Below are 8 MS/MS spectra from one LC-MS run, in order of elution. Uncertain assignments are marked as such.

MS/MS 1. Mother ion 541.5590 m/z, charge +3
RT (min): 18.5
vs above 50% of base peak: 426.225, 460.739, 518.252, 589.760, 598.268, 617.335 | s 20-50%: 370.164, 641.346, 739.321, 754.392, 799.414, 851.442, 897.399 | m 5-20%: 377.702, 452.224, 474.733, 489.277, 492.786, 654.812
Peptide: ESLC(+57.02)DS(+79.97)PHQNLSR (probable)
Matched peaks: 377.70 y6++ | 426.23 y7++ | 460.74 y8-H3PO4++ | 489.28 y4 | 518.25 y9-H3PO4++ | 598.27 y10-H3PO4++ | 617.34 y5 | 654.81 y11-H3PO4++ | 754.39 y6 | 851.44 y7

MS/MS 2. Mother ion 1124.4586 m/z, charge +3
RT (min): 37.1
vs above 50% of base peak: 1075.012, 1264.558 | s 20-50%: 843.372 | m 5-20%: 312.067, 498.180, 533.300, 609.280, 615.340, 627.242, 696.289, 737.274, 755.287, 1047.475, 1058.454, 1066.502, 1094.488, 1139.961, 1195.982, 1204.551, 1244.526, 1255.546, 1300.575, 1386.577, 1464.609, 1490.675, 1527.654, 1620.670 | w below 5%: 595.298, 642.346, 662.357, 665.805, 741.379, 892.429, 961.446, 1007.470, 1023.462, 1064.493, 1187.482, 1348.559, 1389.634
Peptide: STGVSFWTQDS(+79.97)DENEQEQQSDTEEGSNKK at M+1 (possible) or STGVS(+79.97)FWTQDSDENEQEQQSDTEEGSNKK at M+1 (unlikely) or STGVSFWTQDSDENEQEQQS(+79.97)DTEEGSNKK at M+1 (unlikely) or STGVSFWT(+79.97)QDSDENEQEQQSDTEEGSNKK at M+1 (unlikely)
The site of the modification is ambiguous.
Matched peaks under the best match: 533.30 y5 | 892.43 y8 | 1007.47 y9 | 1094.49 y10 | 1139.96 y20-H3PO4++ | 1204.55 y11-H2O | 1464.61 y25-H3PO4++

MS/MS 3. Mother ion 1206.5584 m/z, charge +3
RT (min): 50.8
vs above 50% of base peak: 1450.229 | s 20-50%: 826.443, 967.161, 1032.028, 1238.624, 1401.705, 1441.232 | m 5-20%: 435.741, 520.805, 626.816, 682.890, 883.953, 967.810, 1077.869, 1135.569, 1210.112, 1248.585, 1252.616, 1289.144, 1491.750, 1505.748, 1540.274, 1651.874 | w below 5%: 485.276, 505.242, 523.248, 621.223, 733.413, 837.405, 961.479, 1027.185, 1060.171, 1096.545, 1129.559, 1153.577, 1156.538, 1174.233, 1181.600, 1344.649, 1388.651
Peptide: T(+79.97)ASTPT(+79.97)PPQTGGGLEPQAN(+0.98)GETPQVAVIVRPDDR (probable)
Matched peaks: 435.74 y7++ | 485.28 y8++ | 621.22 b6-H3PO4 | 682.89 y12++ | 733.41 y13++ | 826.44 y15++ | 883.95 y16++ | 1032.03 y19++ | 1096.55 y20++ | 1181.60 y22++ | 1210.11 y23++ | 1238.62 y24++ | 1289.14 y25++ | 1344.65 y26-NH3++ | 1401.71 y27++ | 1441.23 y28-H2O++ | 1450.23 y28++ | 1491.75 y29-H3PO4++ | 1540.27 y30-H3PO4++ | 1651.87 y15

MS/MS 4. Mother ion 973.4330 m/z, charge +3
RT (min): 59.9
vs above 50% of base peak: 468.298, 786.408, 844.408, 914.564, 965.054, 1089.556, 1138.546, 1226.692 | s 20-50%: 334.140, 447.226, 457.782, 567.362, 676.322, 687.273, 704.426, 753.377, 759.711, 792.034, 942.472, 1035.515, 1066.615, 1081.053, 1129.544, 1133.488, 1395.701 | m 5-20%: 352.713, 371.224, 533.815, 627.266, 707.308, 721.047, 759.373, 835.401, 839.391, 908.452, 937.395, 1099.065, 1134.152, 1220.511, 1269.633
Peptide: ISYT(+79.97)PPES(+79.97)PVPSYAS(+79.97)STPLHVPVPR (unlikely) or ISYT(+79.97)PPES(+79.97)PVPSYASST(+79.97)PLHVPVPR (unlikely) or ISYT(+79.97)PPES(+79.97)PVPSYASS(+79.97)TPLHVPVPR (unlikely) or IS(+79.97)YTPPES(+79.97)PVPSYAS(+79.97)STPLHVPVPR (unlikely)
The site of the modification is ambiguous.
Matched peaks under the best match: 352.71 y6++ | 447.23 b4-H3PO4 | 457.78 y8++ | 468.30 y4 | 567.36 y5 | 687.27 internal PPES(+79.97)PV | 704.43 y6 | 835.40 y15-H2O++ | 844.41 y15++ | 914.56 y8 | 942.47 y17++ | 1133.49 b10-H3PO4 | 1138.55 y21-H3PO4++ | 1269.63 y11

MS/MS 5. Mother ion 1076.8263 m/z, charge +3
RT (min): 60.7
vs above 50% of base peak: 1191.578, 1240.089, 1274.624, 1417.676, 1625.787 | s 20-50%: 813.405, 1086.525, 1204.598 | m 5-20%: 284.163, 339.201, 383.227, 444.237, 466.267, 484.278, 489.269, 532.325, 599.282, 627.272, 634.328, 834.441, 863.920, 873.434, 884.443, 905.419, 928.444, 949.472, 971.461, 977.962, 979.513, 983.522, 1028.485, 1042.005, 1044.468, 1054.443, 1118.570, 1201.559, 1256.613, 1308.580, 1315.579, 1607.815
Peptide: TVSLT(+79.97)PS(+79.97)PTTQVETPDLVDHDNTSPLFR at M+1 (possible) or T(+79.97)VSLTPS(+79.97)PTTQVETPDLVDHDNTSPLFR at M+1 (unlikely) or TVS(+79.97)LTPS(+79.97)PTTQVETPDLVDHDNTSPLFR at M+1 (unlikely)
The site of the modification is ambiguous.
Matched peaks under the best match: 383.23 b4-H2O | 484.28 b5-H3PO4 | 532.33 y4 | 813.41 y14++ | 834.44 y7 | 863.92 y15++ | 928.44 y16++ | 949.47 y8 | 1042.01 y18++ | 1086.53 y9 | 1191.58 y21++ | 1201.56 y10 | 1625.79 y14

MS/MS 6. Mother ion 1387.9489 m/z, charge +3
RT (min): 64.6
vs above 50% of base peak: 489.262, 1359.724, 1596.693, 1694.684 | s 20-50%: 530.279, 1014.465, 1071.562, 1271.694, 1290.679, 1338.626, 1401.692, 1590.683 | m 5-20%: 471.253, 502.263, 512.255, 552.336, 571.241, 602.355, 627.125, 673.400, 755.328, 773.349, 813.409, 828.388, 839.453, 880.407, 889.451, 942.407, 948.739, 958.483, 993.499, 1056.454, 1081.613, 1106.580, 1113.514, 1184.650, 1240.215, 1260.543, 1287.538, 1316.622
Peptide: FHINWEDNTEKLEDAESS(+79.97)NPNLQSLLS(+79.97)TDALPSASK at M+1 (unlikely) or FHINWEDNTEKLEDAES(+79.97)SNPNLQSLLS(+79.97)TDALPSASK at M+1 (unlikely) or FHINWEDNT(+79.97)EKLEDAESSNPNLQSLLS(+79.97)TDALPSASK at M+1 (unlikely) or FHINWEDNTEKLEDAESS(+79.97)NPNLQSLLST(+79.97)DALPSASK at M+1 (unlikely)
The site of the modification is ambiguous.
Matched peaks under the best match: 471.25 y5-H2O | 489.26 y5 | 512.26 b4 | 602.36 y6 | 673.40 y7 | 889.45 y9 | 942.41 b7 | 958.48 y10-H3PO4 | 1056.45 b8 | 1071.56 y11-H3PO4 | 1184.65 y12-H3PO4 | 1271.69 y13-H3PO4

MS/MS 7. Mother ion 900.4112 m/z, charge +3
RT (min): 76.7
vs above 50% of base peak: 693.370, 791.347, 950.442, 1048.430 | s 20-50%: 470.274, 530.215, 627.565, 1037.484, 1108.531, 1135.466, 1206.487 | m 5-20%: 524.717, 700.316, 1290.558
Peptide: DGDELGISASLFSSLASPC(+57.02)PGS(+79.97)PTPR at M+1 (probable)
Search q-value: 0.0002
Matched peaks: 470.27 y4 | 524.72 y9++ | 530.22 b5 | 693.37 y7-H3PO4 | 700.32 b7 | 791.35 y7 | 950.44 y9-H3PO4 | 1037.48 y10-H3PO4 | 1048.43 y9 | 1108.53 y11-H3PO4 | 1135.47 y10 | 1206.49 y11

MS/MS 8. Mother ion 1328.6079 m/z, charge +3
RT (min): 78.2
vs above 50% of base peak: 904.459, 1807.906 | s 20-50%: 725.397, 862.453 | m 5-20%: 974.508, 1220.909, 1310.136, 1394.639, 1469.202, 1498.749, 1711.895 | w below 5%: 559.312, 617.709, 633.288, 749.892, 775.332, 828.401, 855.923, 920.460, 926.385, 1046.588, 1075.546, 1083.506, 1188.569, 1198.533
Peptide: LLPNGDYLNVS(+79.97)PSDAVTT(+79.97)GTPPDFFSAALHPGGEPLR at M+1 (unlikely) or LLPNGDYLNVS(+79.97)PSDAVT(+79.97)TGTPPDFFSAALHPGGEPLR at M+1 (unlikely) or LLPNGDYLNVS(+79.97)PSDAVTTGT(+79.97)PPDFFSAALHPGGEPLR at M+1 (unlikely) or LLPNGDYLNVS(+79.97)PS(+79.97)DAVTTGTPPDFFSAALHPGGEPLR at M+1 (unlikely)
The site of the modification is ambiguous.
Matched peaks under the best match: 559.31 y11++ | 725.40 y7 | 749.89 y14++ | 855.92 y16++ | 862.45 y8 | 904.46 y17++ | 974.51 y19-H2O++ | 1046.59 y10 | 1075.55 y21-H3PO4++ | 1310.14 y26-H3PO4++ | 1807.91 y17

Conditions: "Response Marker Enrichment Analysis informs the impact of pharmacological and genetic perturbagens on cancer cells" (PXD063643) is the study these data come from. The origin of the sample is Homo sapiens. Sample details: strain: P31/FUJ; material: acute myeloid leukaemia cell line cells; health: acute myeloid leukaemia; treatment: cytarabine; dose: 2 µM; time: 2 h; extract: phosphopeptide enrichment (TiO2). The enzyme used for digestion was trypsin. What were the spectra measured on? Q Exactive.